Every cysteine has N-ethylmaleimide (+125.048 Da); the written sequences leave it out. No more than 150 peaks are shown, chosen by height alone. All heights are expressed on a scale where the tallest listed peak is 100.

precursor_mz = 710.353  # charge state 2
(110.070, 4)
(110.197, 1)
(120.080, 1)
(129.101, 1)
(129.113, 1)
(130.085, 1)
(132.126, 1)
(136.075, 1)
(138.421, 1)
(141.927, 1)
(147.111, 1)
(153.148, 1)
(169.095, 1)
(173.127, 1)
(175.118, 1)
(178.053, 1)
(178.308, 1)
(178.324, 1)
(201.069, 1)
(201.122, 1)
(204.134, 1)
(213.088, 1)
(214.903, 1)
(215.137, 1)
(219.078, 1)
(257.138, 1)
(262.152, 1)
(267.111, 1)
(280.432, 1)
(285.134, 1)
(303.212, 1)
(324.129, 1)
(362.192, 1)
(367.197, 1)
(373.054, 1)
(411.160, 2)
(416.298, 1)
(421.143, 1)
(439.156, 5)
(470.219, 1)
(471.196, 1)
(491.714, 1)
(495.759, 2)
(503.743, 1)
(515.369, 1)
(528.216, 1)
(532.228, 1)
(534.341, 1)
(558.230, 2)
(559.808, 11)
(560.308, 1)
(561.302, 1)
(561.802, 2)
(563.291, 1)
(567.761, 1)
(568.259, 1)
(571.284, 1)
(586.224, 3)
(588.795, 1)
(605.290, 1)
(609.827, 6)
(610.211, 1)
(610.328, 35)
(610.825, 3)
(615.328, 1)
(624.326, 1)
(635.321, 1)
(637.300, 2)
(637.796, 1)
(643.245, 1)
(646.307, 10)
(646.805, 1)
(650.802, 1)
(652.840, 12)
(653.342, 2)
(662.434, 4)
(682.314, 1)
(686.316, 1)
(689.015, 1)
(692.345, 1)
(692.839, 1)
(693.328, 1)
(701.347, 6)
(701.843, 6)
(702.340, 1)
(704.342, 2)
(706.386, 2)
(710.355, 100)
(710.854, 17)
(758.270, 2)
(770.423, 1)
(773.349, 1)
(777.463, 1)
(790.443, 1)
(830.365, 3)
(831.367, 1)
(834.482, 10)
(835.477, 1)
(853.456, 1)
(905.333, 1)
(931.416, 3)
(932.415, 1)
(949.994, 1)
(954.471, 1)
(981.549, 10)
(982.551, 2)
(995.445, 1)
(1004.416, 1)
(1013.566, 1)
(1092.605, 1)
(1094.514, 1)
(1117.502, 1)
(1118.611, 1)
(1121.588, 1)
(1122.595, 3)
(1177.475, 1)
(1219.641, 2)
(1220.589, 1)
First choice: DGEHFGDFVIRK [0.99]
Formula: C64H94N18O19 | Monoisotopic mass: 1418.6943 Da | Explained intensity: 65% | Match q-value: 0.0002 | Measured neutral mass: 1418.691 Da | Cleavage: one end was not made by the enzyme
Fragment matches: p++ = 710.355; p++ M+1 = 710.854; y11++ = 652.840; y9++ = 559.808; y8 = 981.549; y7 = 834.482; p-H2O++ = 701.347; p-H2O++ M+1 = 701.843; b4 = 439.156; immonium H = 110.070; y5 = 662.434; b5 = 586.224; b7 = 758.270; b11++ = 637.300; a5 = 558.230; a4 = 411.160; y11++ M+1 = 653.342; y8 M+1 = 982.551; y10++ = 624.326; y9++ M+1 = 560.308; y2 = 303.212; y1-H2O = 129.101; y6 = 777.463; y1 = 147.111; b11++ M+1 = 637.796; int GEH = 324.129; b10 = 1117.502; b6 = 643.245; int HF = 285.134; y9 = 1118.611; int GEHF = 471.196; p-H2O++ M+2 = 702.340; b8 = 905.333; b9 = 1004.416; immonium F = 120.080; y10-H2O++ = 615.328; b4-H2O = 421.143; y4 = 515.369; int HF-CO = 257.138; y3 = 416.298; y1-NH3 = 130.085; immonium R = 129.113

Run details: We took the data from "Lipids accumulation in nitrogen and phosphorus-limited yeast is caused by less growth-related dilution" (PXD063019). Species listed for the study: Yarrowia lipolytica and Rhodotorula toruloides. Conditions of this sample: strain: IFO0880; material: cells; method: label-free data-dependent acquisition, Orbitrap Fusion Lumos. Peptides were generated by digestion with trypsin. MS/MS fragmentation: HCD.